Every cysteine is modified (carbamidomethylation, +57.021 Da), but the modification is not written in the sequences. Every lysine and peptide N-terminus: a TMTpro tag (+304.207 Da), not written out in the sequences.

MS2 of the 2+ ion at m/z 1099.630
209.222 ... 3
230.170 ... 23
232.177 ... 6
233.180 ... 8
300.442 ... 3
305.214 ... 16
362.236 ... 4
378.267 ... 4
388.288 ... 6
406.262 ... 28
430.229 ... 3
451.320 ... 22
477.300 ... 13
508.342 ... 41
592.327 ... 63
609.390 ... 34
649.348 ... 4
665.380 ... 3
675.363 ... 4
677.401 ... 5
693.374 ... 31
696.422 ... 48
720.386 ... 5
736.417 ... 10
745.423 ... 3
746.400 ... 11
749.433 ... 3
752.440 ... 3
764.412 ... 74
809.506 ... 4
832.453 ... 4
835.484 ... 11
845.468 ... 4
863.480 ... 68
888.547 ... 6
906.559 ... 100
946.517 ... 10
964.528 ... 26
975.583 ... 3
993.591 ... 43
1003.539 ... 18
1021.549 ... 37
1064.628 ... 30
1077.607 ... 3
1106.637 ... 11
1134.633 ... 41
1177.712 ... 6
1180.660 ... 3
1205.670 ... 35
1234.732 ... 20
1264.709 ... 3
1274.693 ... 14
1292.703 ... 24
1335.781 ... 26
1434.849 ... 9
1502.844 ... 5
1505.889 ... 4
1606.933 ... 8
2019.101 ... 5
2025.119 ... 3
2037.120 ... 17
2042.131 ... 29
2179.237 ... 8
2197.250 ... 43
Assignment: TADTAVTGLASPLSTGK (firm, 99%)
PTMs: only the fixed ones
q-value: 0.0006
Protein match: Collagen alpha-1(XV) chain (COL15A1, P39059)
Protein positions: 1344-1360
Protein's organism: Homo sapiens
Order not shown by the fragments: none
Peak labels: 305.214 [intact tag], 378.267 [a(1)+], 406.262 [b(1)+], 451.320 [y(1)+], 477.300 [b(2)+], 508.342 [y(2)+], 592.327 [b(3)+], 609.390 [y(3)+], 665.380 [a(4)+], 675.363 [b(4)-H2O+], 693.374 [b(4)+], 696.422 [y(4)+], 736.417 [a(5)+], 746.400 [b(5)-H2O+], 764.412 [b(5)+], 809.506 [y(5)+], 835.484 [a(6)+], 845.468 [b(6)-H2O+], 863.480 [b(6)+], 888.547 [y(6)-H2O+], 906.559 [y(6)+], 946.517 [b(7)-H2O+], 964.528 [b(7)+], 975.583 [y(7)-H2O+], 993.591 [y(7)+], 1003.539 [b(8)-H2O+], 1021.549 [b(8)+], 1064.628 [y(8)+], 1106.637 [a(9)+], 1134.633 [b(9)+], 1177.712 [y(9)+], 1205.670 [b(10)+], 1234.732 [y(10)+], 1264.709 [a(11)+], 1274.693 [b(11)-H2O+], 1292.703 [b(11)+], 1335.781 [y(11)+], 1434.849 [y(12)+], 1502.844 [b(13)+], 1505.889 [y(13)+], 1606.933 [y(14)+]

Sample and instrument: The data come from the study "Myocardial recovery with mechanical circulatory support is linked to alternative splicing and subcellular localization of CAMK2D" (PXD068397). The sample comes from Homo sapiens. The peptides result from digestion with trypsin. Instrument | Q Exactive HF-X. Fragments with a clear isotope pattern were recalculated as singly charged ions.